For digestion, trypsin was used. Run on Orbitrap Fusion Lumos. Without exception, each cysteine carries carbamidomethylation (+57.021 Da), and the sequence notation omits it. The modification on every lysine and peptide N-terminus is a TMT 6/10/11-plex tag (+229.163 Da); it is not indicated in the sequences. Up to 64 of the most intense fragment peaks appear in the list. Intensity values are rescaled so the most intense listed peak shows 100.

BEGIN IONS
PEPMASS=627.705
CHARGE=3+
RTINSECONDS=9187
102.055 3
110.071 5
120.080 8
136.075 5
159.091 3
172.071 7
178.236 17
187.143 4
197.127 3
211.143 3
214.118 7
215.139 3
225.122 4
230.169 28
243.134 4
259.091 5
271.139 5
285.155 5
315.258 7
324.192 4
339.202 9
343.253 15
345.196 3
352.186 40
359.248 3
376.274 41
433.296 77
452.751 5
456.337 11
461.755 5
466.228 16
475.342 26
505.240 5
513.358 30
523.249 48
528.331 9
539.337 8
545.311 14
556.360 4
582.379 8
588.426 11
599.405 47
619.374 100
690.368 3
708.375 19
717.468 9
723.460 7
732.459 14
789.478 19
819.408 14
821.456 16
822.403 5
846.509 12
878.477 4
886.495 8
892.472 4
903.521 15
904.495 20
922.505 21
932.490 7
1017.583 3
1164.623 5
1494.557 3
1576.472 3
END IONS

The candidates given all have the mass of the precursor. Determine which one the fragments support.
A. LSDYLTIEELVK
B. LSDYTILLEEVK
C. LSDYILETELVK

The answer is A. The matched b and y ions number 11 for A, 7 for B and 9 for C.

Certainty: 99%
Identified fragments: 102.055 E immonium, 136.075 Y immonium, 230.169 cleaved tag, 315.258 a1, 343.253 b1, 359.248 y1-NH3, 376.274 y1, 475.342 y2, 545.311 b3, 588.426 y3, 690.368 b4-H2O, 708.375 b4, 717.468 y4, 821.456 b5, 846.509 y5, 904.495 b6-H2O, 922.505 b6, 1017.583 b7-H2O, 1164.623 b8